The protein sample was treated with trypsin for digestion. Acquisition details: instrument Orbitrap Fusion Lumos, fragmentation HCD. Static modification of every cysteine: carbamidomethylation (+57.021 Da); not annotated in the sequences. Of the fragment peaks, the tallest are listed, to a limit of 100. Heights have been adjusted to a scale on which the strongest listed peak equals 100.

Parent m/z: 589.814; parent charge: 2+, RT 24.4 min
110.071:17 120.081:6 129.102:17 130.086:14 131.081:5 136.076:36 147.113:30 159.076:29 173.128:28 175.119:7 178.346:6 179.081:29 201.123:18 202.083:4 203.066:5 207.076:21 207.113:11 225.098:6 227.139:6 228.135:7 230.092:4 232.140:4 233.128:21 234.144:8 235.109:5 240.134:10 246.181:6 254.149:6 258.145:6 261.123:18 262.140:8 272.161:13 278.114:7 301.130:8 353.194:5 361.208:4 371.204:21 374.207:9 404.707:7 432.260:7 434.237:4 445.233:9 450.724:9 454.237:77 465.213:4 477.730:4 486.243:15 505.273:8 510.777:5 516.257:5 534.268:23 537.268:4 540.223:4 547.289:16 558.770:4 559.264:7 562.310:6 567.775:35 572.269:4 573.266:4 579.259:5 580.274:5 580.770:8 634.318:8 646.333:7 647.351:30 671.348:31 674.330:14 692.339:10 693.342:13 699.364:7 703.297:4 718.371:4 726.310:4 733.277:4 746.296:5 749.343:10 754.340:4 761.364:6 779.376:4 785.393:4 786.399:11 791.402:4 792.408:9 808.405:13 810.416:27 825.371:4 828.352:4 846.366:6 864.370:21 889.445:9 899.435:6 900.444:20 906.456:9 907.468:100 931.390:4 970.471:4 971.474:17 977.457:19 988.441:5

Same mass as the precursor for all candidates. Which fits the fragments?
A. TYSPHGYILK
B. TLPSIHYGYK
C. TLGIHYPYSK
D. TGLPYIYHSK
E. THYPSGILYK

D; TGLPYIYHSK. Match counts for b and y ions: 1 for A, 1 for B, 5 for C, 11 for D and 1 for E.

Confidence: very high, 99%
Assignments:
110.071 → H immonium
129.102 → y1-H2O
130.086 → y1-NH3
131.081 → a2
136.076 → Y immonium
147.113 → y1
159.076 → b2
234.144 → y2
254.149 → b3-H2O
272.161 → b3
353.194 → y3-H2O
371.204 → y3
374.207 → internal-LPY
445.233 → y7-H2O++
454.237 → y7++
510.777 → y8++
516.257 → y4-H2O
534.268 → y4
537.268 → internal-PYIY
647.351 → y5
674.330 → internal-PYIYH
761.364 → internal-PYIYHS
792.408 → y6-H2O
810.416 → y6
907.468 → y7